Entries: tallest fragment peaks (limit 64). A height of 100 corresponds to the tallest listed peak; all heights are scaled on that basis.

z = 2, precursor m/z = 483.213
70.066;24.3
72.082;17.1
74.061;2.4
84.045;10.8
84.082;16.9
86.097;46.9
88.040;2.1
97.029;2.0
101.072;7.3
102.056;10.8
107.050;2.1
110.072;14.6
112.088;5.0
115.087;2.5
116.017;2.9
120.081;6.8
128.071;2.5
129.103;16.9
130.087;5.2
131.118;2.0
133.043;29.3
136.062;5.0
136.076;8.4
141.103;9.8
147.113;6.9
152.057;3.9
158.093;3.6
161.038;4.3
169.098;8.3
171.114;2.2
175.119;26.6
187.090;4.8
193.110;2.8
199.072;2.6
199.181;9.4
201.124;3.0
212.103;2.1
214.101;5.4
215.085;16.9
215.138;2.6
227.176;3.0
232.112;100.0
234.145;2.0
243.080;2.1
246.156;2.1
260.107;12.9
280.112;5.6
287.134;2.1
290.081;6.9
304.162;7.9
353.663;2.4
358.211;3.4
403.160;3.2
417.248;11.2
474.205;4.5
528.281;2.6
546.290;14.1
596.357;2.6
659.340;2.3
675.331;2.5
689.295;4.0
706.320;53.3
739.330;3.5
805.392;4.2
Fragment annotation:
* 175.119 = y1
* 304.162 = y2
* 417.248 = y3
* 546.290 = y4
* 706.320 = y5
* 353.663 = y5++
* 805.392 = y6
* 260.107 = b2
* 158.093 = y1-NH3
* 287.134 = y2-NH3
* 528.281 = y4-H2O
* 689.295 = y5-NH3
* 133.043 = a1
* 232.112 = a2
* 474.205 = parent-H2O++
* 290.081 = int(C(cam)E)
* 72.082 = V immonium
* 84.045 = E-H2O immonium
* 86.097 = L/I immonium
* 102.056 = E immonium
* 112.088 = R-NH3 immonium
Putative peptide: C(cam)VC(cam)EIER (secure, 99%)
PTMs: carbamidomethylation on C1 and carbamidomethylation on C3; Elemental formula: C37H64N12O14S2; Calculated mass: 964.4106 Da; Backbone bonds with an ion: 6 of 6; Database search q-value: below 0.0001; Protein match: Rho GTPase-activating protein 45 (ARHGAP45, Q92619); Location: 781-787; Measured neutral mass: 964.411 Da

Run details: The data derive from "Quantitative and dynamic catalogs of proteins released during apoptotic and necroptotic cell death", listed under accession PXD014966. The sample derives from Homo sapiens. The sample: time: 7 h; method: label-free. Digested with trypsin. Fragmentation method: HCD.